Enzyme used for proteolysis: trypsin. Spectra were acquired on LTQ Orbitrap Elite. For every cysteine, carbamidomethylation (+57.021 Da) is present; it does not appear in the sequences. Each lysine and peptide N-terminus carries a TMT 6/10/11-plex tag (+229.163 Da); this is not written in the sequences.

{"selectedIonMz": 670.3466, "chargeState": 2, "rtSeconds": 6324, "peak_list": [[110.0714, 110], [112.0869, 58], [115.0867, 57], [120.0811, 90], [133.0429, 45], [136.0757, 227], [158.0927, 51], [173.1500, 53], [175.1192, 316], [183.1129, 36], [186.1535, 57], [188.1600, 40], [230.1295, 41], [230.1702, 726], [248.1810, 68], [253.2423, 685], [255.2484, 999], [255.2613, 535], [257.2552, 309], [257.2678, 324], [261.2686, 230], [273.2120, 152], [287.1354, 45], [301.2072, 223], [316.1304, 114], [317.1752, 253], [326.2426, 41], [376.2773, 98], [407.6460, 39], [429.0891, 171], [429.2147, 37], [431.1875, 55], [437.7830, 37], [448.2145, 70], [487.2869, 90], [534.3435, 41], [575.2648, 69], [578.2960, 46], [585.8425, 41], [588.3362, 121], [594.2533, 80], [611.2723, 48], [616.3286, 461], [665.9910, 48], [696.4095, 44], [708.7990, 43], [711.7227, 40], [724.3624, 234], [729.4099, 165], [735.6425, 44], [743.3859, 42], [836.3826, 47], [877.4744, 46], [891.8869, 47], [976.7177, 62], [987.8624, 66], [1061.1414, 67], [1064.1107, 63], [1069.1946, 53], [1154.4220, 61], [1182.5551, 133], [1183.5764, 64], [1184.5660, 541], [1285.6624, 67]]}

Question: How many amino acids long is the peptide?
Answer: 9 residues long.

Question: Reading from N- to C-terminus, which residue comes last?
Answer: R (arginine).

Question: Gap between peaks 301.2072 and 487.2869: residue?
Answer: The gap comes to 186.0797. The residue that fits is tryptophan (W), residue mass 186.0793.

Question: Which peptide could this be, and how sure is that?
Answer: AWELYGSER
Confidence in the match: 0.99

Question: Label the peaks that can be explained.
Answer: 175.1192 y1; 448.2145 y4; 611.2723 y5; 724.3624 y6; 301.2072 b1; 487.2869 b2; 616.3286 b3; 729.4099 b4; 158.0927 y1-NH3; 287.1354 y2-NH3; 431.1875 y4-NH3; 594.2533 y5-NH3; 836.3826 y7-NH3; 273.2120 a1; 588.3362 a3; 429.2147 internal-WEL; 112.0869 immonium R-NH3; 136.0757 immonium Y; 230.1702 intact tag

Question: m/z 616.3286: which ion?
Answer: The ion b3 accounts for m/z 616.3286: the first 3 residues (AWE), charge 1+.

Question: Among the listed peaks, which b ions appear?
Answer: b1, b2, b3 and b4.